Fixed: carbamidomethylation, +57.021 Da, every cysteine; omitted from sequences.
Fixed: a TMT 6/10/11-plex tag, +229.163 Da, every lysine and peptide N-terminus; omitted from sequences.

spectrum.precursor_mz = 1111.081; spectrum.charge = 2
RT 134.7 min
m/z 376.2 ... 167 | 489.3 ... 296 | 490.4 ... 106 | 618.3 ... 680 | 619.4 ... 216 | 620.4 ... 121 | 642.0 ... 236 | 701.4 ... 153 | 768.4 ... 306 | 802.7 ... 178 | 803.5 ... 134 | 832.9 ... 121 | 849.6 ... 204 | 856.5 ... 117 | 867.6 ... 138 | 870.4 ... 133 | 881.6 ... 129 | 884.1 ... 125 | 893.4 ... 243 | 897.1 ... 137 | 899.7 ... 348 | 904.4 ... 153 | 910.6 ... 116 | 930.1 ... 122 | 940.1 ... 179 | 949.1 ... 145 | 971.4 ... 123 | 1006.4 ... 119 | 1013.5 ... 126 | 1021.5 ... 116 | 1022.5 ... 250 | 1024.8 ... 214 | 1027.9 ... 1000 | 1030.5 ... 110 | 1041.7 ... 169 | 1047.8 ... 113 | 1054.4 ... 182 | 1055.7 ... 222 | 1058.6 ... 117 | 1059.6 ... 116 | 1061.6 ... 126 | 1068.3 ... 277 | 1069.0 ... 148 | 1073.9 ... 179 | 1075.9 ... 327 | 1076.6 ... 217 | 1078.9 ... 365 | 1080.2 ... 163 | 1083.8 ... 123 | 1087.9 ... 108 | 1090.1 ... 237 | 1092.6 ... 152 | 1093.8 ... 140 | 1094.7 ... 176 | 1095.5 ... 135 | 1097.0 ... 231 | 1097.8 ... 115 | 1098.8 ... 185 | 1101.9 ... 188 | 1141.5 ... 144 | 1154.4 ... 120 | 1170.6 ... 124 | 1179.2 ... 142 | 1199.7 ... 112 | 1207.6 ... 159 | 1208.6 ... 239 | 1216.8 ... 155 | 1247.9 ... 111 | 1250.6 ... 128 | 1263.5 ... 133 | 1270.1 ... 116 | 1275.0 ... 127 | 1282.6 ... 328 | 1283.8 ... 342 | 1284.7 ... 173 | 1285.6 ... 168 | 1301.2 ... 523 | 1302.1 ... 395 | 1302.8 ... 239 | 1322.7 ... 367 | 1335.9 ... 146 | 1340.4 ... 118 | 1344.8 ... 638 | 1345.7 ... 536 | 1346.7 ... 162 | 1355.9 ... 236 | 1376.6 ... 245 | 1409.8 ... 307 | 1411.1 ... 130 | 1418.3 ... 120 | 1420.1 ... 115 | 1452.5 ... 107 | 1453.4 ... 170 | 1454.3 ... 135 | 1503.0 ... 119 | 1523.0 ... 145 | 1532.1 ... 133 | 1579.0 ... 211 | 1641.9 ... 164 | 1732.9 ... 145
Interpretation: TDNSEVFWNPTPDIK, 90%
Modified residues: only the fixed ones; Elemental formula: C95[13C]8H155N21[15N]2O31; Explained intensity: 12%; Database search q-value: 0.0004; Protein match: Oxysterol-binding protein-related protein 8 (OSBPL8, Q9BZF1); Protein positions: 650-664; Measured neutral mass: 2220.147 Da; Residues the ladder does not order: T1-F7, P12-D13
Annotated peaks: 376.2 [y1], 489.3 [y2], 701.4 [y4], 802.7 [y5], 899.7 [y6], 1013.5 [y7], 1199.7 [y8], 1022.5 [b7], 1208.6 [b8], 1322.7 [b9], 1732.9 [b13], 490.4 [y2 13C]

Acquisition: Material from Homo sapiens was analysed. The study used BioID2 proximity labeling in intact cells to find proteins that selectively interact with the GTP-bound (active) form of Gαi1. Biotinylated proteins from cells expressing BioID2-tagged Gαi1 constructs, including a constitutively active mutant, were compared by TMT 10-plex quantitative proteomics. All conditions are multiplexed in one pooled, fractionated sample. Enzymatic digestion was performed using trypsin. How were the spectra acquired? On Orbitrap Fusion, using CID. Low-resolution MS/MS; allow 0.5 m/z on fragment masses.